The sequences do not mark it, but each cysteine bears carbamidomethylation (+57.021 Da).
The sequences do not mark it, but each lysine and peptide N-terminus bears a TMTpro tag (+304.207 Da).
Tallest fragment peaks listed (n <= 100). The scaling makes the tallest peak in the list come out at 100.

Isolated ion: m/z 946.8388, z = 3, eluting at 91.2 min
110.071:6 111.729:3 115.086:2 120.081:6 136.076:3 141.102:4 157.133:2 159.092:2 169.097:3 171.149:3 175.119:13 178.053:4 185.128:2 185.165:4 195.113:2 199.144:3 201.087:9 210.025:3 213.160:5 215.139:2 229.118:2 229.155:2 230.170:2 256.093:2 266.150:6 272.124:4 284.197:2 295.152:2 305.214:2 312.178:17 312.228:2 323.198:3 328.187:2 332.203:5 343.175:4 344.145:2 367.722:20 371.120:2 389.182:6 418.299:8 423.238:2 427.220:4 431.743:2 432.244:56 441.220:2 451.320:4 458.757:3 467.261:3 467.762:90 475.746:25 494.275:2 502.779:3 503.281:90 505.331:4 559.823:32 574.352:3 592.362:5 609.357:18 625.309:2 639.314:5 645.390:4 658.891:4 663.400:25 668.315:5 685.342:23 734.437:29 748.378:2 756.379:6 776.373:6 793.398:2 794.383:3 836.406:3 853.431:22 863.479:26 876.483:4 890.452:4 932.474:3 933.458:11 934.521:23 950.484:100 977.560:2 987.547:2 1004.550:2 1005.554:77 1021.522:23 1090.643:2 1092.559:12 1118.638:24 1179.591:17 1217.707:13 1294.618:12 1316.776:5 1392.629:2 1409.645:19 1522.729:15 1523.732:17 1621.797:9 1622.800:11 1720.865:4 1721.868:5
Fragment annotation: [(175.119, "y(1) +R"), (312.178, "y(2) +H"), (441.220, "y(3) +E"), (685.342, "y(5) +PF"), (343.175, "y(5)(2+)"), (756.379, "y(6) +A"), (853.431, "y(7) +P"), (427.220, "y(7)(2+)"), (950.484, "y(8) +P"), (475.746, "y(8)(2+)"), (1021.522, "y(9) +A"), (1092.559, "y(10) +A"), (1179.591, "y(11) +S"), (1294.618, "y(12) +D"), (1409.645, "y(13) +D"), (1522.729, "y(14) +L"), (1621.797, "y(15) +V"), (1720.865, "y(16) +V"), (418.299, "b(1) +L"), (505.331, "b(2) +S"), (592.362, "b(3) +S"), (663.400, "b(4) +A"), (734.437, "b(5) +A"), (863.479, "b(6) +E"), (934.521, "b(7) +A"), (1005.554, "b(8) +A"), (1118.638, "b(9) +I"), (1217.707, "b(10) +V"), (1316.776, "b(11) +V"), (295.152, "y(2)-NH3"), (668.315, "y(5)-NH3"), (836.406, "y(7)-NH3"), (932.474, "y(8)-H2O"), (933.458, "y(8)-NH3"), (1392.629, "y(13)-NH3"), (574.352, "b(3)-H2O"), (645.390, "b(4)-H2O"), (987.547, "b(8)-H2O"), (977.560, "a(8)"), (1090.643, "a(9)"), (141.102, "internal AP-CO"), (157.133, "internal AI-CO"), (169.097, "internal AP"), (171.149, "internal VV-CO"), (185.128, "internal AI"), (185.165, "internal IV-CO"), (195.113, "internal PP"), (199.144, "internal VV"), (201.087, "internal AE"), (213.160, "internal IV"), (229.118, "internal LD"), (266.150, "internal APP"), (272.124, "internal AAE"), (284.197, "internal AIV"), (312.228, "internal IVV"), (328.187, "internal VLD"), (344.145, "internal LDD"), (639.314, "internal PPAPFE"), (110.071, "Imm-H"), (120.081, "Imm-F"), (305.214, "intact tag"), (1523.732, "y(14) isotope"), (1622.800, "y(15) isotope"), (1721.868, "y(16) isotope")]
Proposed peptide: LSSAAEAAIVVLDDSAAPPAPFEHR 99%
Molecular formula: C120[13C]7H201N31[15N]2O40
Calculated monoisotopic mass: 2837.4884 Da
Explained intensity: 64%
Bonds covered: 23 of 24
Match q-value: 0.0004
From protein: Myosin light chain kinase 3 (Mylk3, Q3UIZ8)
Protein positions: 452-476

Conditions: The study's record names Acyrthosiphon pisum and Mus musculus. Recorded for this sample: material: tissue membrane protein fraction (pooled TMT mix of six tissues); tmt channels: kidney, heart, brain, liver, brown adipose tissue, white adipose tissue (2 replicates each), tissue mixture; extract: SDC-ACE enriched de-palmitoylated peptides; method: TMTpro labelling, high pH RP fractionation, Orbitrap Exploris 480, HCD; fraction: high pH fraction 04. The digesting enzyme was trypsin. How were the ions fragmented? By HCD.